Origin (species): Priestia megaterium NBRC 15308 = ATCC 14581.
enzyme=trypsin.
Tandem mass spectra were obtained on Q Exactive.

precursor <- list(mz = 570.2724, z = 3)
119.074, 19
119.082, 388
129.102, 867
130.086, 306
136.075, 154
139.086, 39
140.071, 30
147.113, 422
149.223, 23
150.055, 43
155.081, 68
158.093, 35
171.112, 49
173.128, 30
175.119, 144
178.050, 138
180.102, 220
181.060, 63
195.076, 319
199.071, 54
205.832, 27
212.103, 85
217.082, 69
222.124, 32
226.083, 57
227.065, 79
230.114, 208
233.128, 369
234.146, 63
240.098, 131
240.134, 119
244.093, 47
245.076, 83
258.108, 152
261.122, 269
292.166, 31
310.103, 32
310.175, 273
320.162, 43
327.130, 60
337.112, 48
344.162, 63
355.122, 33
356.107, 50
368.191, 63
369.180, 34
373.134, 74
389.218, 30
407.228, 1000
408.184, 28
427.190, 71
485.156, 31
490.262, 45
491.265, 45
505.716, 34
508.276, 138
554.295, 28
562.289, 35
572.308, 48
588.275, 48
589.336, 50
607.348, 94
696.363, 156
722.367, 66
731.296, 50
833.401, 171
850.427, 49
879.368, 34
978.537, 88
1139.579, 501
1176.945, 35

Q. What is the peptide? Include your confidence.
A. TQDEQEKQDVTPYK
Reliability: firm

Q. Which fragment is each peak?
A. 129.10 = y1-H2O, 130.09 = y1-NH3, 136.08 = Y immonium, 147.11 = y1, 212.10 = b2-H2O, 230.11 = b2, 292.17 = y2-H2O, 310.18 = y2, 327.13 = b3-H2O, 355.12 = internal-QDE-H2O, 373.13 = internal-QDE, 389.22 = y3-H2O, 407.23 = y3, 490.26 = y4-H2O, 508.28 = y4, 554.30 = y9^2, 589.34 = y5-H2O, 607.35 = y5, 722.37 = y6, 731.30 = b6, 833.40 = y7-NH3, 850.43 = y7, 978.54 = y8

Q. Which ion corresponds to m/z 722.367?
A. Identity of m/z 722.367: y6 - the last 6 residues (DVTPYK), charge 1+.